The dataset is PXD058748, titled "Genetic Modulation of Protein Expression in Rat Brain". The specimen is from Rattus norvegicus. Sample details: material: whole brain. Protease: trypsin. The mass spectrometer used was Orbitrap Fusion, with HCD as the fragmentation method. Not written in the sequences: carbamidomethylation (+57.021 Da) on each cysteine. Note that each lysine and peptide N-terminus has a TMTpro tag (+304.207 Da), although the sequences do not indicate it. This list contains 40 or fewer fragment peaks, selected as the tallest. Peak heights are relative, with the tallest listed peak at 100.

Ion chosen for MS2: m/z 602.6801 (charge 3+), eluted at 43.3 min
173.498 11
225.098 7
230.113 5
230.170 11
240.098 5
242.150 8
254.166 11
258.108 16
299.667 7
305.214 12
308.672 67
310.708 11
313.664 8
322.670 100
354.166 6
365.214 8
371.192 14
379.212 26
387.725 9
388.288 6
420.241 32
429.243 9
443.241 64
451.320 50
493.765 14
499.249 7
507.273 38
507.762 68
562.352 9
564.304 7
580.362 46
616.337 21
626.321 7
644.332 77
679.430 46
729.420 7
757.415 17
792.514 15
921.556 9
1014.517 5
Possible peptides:
1. DSHIQEIVEK (prob. 0.99)
Modified residues: only the fixed ones | Molecular formula: C67[13C]14H134N16[15N]4O25 | Calculated mass: 1805.0180 Da | Precursor mass error: +0.3 ppm | Bond coverage: 9 of 9 | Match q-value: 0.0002 | Source protein: Nicotinamide-nucleotide adenylyltransferase (Nmnat3, F7F588) | Protein's organism: Rattus norvegicus | Neutral mass: 1805.018 Da | Residues the ladder does not order: none
Labelled peaks: 451.320 -> y1, 580.362 -> y2, 679.430 -> y3, 792.514 -> y4, 921.556 -> y5, 420.241 -> b1, 507.273 -> b2, 644.332 -> b3, 322.670 -> b3²⁺, 757.415 -> b4, 379.212 -> b4²⁺, 443.241 -> b5²⁺, 1014.517 -> b6, 507.762 -> b6²⁺, 564.304 -> b7²⁺, 562.352 -> y2-H2O, 626.321 -> b3-H2O, 313.664 -> b3-H2O²⁺, 499.249 -> b6-NH3²⁺, 616.337 -> a3, 729.420 -> a4, 225.098 -> internal-SH, 230.113 -> internal-QE-CO, 240.098 -> internal-QE-H2O, 242.150 -> internal-IQ, 258.108 -> internal-QE, 371.192 -> internal-IQE, 305.214 -> intact tag